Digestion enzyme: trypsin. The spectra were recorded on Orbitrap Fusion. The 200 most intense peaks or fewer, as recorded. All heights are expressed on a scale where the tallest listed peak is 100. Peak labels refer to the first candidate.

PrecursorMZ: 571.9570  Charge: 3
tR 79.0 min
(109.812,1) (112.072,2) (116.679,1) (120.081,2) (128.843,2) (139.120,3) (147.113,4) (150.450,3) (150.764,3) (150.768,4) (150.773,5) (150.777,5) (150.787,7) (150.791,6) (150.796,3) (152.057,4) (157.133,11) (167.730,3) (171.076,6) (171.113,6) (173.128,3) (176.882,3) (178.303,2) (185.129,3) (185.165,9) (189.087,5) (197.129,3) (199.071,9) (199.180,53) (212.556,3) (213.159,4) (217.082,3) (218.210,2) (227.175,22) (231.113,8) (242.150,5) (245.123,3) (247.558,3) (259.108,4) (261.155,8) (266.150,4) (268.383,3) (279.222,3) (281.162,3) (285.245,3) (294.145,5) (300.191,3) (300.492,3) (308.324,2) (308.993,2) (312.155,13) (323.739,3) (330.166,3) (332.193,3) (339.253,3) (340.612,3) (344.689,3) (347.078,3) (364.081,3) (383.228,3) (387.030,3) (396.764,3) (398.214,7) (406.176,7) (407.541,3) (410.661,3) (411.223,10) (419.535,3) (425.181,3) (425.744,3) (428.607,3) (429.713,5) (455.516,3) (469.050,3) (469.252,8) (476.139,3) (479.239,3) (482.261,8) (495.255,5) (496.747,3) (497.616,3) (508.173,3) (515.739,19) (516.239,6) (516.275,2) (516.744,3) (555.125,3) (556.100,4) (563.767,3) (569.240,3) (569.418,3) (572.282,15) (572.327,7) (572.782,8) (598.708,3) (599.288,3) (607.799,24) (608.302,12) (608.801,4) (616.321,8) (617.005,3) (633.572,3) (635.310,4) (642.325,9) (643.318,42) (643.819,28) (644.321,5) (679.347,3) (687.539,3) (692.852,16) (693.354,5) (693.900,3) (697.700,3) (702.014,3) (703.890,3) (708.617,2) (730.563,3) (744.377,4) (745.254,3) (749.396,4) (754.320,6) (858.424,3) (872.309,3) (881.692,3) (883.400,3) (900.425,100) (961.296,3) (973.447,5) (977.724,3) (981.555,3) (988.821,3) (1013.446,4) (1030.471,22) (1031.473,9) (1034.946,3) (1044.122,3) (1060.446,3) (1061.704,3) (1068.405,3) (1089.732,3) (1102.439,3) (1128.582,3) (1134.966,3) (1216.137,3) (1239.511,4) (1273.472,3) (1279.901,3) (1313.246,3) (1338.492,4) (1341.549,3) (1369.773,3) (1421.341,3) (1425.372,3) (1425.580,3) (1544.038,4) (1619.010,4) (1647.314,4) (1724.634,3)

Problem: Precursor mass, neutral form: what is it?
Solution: A neutral mass of 1712.849 Da follows from (m/z − 1.00728) × 3.

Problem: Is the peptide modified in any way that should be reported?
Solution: No, none.

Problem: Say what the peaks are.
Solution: 147.113: y1 +K, 261.155: y2 +N, 398.214: y3 +H, 469.252: y4 +A, 616.321: y5 +F, 744.377: y6 +Q, 858.424: y7 +N, 429.713: y7^2, 973.447: y8 +D, 1030.471: y9 +G, 515.739: y9^2, 607.799: y11^2 +AI, 643.318: y12^2 +A, 692.852: y13^2 +V, 749.396: y14^2 +I, 217.082: b2 +ES, 330.166: b3 +I, 599.288: y5-NH3, 1013.446: y9-NH3, 563.767: y10-NH3^2, 199.071: b2-H2O, 312.155: b3-H2O, 411.223: b4-H2O, 482.261: b5-H2O, 189.087: a2, 242.150: internal VAA, 300.191: internal SIV, 120.081: F immonium, 516.239: y9^2+i, 516.744: y9^2+2i, 608.302: y11^2+i, 608.801: y11^2+2i, 643.819: y12^2+i, 644.321: y12^2+2i, 693.354: y13^2+i, 1031.473: y9+i

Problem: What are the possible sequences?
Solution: {"ESIVAAIGDNQFAHNK": "99%"}

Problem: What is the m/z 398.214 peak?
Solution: m/z 398.214 is identified as y3, representing the last 3 residues (HNK), charge 1+.

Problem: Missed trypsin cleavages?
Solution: There are none.

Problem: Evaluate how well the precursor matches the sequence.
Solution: Error in ppm: +0.6 (calculated m/z 571.9567).